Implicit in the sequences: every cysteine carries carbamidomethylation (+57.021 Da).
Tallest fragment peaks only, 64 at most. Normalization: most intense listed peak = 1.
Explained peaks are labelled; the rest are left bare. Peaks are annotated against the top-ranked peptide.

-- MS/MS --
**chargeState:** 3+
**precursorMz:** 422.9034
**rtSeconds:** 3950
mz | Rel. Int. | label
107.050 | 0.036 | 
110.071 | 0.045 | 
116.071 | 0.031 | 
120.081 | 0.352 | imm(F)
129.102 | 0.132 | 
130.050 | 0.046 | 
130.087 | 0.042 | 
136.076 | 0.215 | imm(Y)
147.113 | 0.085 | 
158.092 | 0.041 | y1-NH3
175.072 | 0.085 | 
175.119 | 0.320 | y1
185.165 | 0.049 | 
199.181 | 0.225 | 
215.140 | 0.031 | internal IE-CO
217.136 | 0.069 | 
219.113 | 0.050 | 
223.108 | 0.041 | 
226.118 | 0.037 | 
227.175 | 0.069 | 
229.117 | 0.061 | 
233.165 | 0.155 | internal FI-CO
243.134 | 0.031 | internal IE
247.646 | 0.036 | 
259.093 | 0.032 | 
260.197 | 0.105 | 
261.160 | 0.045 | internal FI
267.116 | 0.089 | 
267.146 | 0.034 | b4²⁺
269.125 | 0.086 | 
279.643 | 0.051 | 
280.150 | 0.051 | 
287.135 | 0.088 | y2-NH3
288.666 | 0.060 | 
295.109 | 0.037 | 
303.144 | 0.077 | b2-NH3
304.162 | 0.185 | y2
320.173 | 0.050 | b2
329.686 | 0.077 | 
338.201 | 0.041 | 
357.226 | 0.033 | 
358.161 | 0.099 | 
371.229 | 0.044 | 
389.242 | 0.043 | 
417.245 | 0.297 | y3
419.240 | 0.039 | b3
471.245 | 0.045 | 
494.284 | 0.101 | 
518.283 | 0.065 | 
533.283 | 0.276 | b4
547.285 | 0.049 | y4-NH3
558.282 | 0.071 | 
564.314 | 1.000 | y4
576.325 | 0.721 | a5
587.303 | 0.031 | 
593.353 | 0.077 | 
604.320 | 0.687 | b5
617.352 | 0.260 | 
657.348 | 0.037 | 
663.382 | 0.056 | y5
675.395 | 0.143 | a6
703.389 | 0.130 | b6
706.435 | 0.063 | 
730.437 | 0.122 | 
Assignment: YRVNAVFIER [confident]
Share of listed intensity explained: 64% | Bonds covered: 8 of 9 | Order not shown by the fragments: Y1-R2
Apparently also in the isolation window: ILVEELK, 2+, precursor 422.26. Ions: y1 147.113, b2 227.175, y2 260.197, y3 389.242, y4 518.283, y5 617.352, y6 730.437

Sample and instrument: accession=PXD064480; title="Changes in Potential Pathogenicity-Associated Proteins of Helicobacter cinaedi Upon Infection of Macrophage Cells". Taxon: Helicobacter cinaedi CCUG 18818 = ATCC BAA-847. Sample conditions: strain: ATCC BAA-847. Enzyme used for proteolysis: trypsin. Run on Q Exactive HF.